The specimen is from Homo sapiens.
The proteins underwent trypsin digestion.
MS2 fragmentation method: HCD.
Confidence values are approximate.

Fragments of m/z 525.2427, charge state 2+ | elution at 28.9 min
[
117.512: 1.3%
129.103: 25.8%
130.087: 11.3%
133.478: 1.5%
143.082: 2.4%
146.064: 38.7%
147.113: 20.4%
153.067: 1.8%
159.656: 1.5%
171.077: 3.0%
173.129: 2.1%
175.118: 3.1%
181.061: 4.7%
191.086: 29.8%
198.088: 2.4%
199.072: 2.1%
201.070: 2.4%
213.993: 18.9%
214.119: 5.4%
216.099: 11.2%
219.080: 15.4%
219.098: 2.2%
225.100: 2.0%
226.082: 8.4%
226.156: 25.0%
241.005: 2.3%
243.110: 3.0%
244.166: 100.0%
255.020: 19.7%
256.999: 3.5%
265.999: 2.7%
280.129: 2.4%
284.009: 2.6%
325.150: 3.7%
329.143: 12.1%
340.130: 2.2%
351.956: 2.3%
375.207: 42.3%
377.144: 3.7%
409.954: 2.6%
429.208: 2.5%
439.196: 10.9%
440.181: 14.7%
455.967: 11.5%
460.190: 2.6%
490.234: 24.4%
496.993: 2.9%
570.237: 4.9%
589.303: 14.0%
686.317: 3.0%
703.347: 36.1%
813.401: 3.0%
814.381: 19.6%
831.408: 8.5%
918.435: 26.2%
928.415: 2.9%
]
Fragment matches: 147.11 [y1], 244.17 [y2], 375.21 [y3], 490.23 [y4], 589.30 [y5], 703.35 [y6], 831.41 [y7], 918.44 [y8], 219.08 [b2], 129.10 [y1-H2O], 130.09 [y1-NH3], 226.16 [y2-H2O], 686.32 [y6-NH3], 813.40 [y7-H2O], 814.38 [y7-NH3], 201.07 [b2-H2O], 191.09 [a2], 198.09 [internal SQ-H2O], 214.12 [internal NV], 216.10 [internal SQ], 243.11 [internal QN], 429.21 [internal SQNV], 460.19 [internal NVDM]
Ranking:
1. MSQNVDMPK, 0.99
Modified residues: none | Elemental formula: C42H72N12O15S2 | Monoisotopic mass: 1048.4682 Da | Error: +2.6 ppm | Cleavages seen: 8 of 8 | Residues whose order the peaks leave open: none